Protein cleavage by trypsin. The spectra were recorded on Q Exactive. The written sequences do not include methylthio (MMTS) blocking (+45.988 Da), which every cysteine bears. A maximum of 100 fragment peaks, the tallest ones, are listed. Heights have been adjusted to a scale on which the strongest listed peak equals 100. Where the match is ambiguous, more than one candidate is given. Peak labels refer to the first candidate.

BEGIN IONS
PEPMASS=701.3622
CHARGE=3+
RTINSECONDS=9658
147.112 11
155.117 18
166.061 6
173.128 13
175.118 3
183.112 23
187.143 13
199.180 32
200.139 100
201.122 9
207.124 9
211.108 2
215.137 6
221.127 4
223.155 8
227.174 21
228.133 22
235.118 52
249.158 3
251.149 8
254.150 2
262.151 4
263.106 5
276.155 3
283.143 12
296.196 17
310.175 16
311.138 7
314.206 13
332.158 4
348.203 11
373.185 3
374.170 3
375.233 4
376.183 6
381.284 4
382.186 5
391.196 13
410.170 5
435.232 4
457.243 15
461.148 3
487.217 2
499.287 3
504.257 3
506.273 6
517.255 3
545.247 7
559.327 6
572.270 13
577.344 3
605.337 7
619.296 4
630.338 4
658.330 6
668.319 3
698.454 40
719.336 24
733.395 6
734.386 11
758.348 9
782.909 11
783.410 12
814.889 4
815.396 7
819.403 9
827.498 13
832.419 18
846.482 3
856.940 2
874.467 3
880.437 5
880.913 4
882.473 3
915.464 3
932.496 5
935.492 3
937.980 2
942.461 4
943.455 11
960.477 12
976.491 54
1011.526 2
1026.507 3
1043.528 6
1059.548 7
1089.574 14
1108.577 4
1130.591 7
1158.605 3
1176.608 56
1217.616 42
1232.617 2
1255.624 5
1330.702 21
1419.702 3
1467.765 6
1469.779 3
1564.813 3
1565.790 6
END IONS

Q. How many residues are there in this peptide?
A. A total of 17 residues.

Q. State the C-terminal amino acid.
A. Lysine (K).

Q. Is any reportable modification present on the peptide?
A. None.

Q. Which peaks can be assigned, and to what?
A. 147.11 is y1 +K, 310.18 is y2 +Y, 457.24 is y3 +F, 572.27 is y4 +D, 719.34 is y5 +F, 832.42 is y6 +I, 960.48 is y7 +Q, 1059.55 is y8 +V, 1130.59 is y9 +A, 1217.62 is y10 +S, 1330.70 is y11 +I, 1467.77 is y12 +H, 734.39 is y12++, 1564.81 is y13 +P, 782.91 is y13++, 937.98 is y15++ +YF, 228.13 is b2 +NL, 391.20 is b3 +Y, 1043.53 is b9, 815.40 is y6-NH3, 942.46 is y7-H2O, 943.46 is y7-NH3, 211.11 is b2-NH3, 373.19 is b3-H2O, 374.17 is b3-NH3, 1026.51 is b9-NH3, 200.14 is a2, 348.20 is PHI internal, 376.18 is IFD internal, 382.19 is FPH internal, 410.17 is FDF internal, 435.23 is PHIS internal, 506.27 is PHISA internal, 545.25 is YFPH internal, 605.34 is PHISAV internal, 783.41 is y13++ M+1

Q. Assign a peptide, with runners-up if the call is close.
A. NLYFPHISAVQIFDFYK
Confidence: confident
Could also be: none in contention

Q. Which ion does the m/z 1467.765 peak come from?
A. At m/z 1467.765 the ion is y12, which denotes the last 12 residues (HISAVQIFDFYK), charge 1+.